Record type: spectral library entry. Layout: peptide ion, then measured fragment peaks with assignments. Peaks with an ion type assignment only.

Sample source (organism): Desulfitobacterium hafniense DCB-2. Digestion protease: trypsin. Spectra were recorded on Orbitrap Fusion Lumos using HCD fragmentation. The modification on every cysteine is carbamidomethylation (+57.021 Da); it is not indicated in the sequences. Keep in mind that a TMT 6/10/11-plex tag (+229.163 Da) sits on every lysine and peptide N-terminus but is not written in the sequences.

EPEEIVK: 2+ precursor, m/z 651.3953
943.573 = 397 [y6];
926.511 = 57 [b6];
827.441 = 121 [b5];
717.476 = 84 [y4];
714.357 = 211 [b4];
686.362 = 94 [a4];
588.433 = 76 [y3];
585.314 = 79 [b3];
475.348 = 239 [y2];
469.233 = 94 [internal PEEI];
376.279 = 348 [y1];
359.216 = 513 [b1];
356.148 = 255 [internal PEE];
331.220 = 471 [a1];
230.172 = 1000 [cleaved tag];
227.104 = 174 [internal PE];
199.109 = 88 [internal PE-CO]
Posterior probability: 0.99

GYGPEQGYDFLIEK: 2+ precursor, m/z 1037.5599
1456.708 = 72 [b11];
1343.622 = 139 [b10];
1316.629 = 116 [a10 iso1];
1315.627 = 77 [a10];
1214.680 = 134 [y8 iso1];
1213.677 = 97 [y8];
1197.555 = 602 [b9 iso1];
1196.552 = 478 [b9];
994.593 = 105 [y6 iso1];
993.591 = 104 [y6];
918.459 = 180 [b7];
878.563 = 242 [y5];
861.438 = 232 [b6];
833.443 = 106 [a6];
733.378 = 334 [b5];
731.493 = 144 [y4];
705.383 = 221 [a5];
618.408 = 325 [y3];
507.281 = 421 [b3];
505.323 = 409 [y2];
450.259 = 387 [b2];
422.264 = 406 [a2];
376.279 = 491 [y1];
287.194 = 410 [b1];
259.199 = 122 [a1];
230.172 = 1000 [cleaved tag];
227.104 = 89 [internal PE];
136.077 = 89 [immonium Y];
120.082 = 71 [immonium F]
Posterior probability: 0.99

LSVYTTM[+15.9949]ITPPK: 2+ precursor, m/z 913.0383
1191.686 = 120 [b9-CH4SO];
1090.639 = 158 [b8-CH4SO];
1041.555 = 84 [b7];
977.555 = 228 [b7-CH4SO];
894.518 = 225 [b6];
881.037 = 179 [prec-CH4SO²⁺];
876.507 = 119 [b6-H2O];
867.553 = 61 [y6-CH4SO];
866.523 = 60 [a6];
793.470 = 195 [b5];
775.460 = 79 [b5-H2O];
765.475 = 48 [a5];
692.423 = 281 [b4];
671.433 = 156 [y4];
664.427 = 168 [a4];
570.385 = 1000 [y3];
552.375 = 72 [y3-H2O];
529.358 = 378 [b3];
511.348 = 72 [b3-H2O];
501.363 = 173 [a3];
473.332 = 405 [y2];
430.289 = 523 [b2];
402.294 = 83 [a2];
376.278 = 544 [y1];
343.256 = 258 [b1];
315.261 = 166 [a1];
230.172 = 596 [cleaved tag];
136.077 = 57 [immonium Y]
Posterior probability: 0.99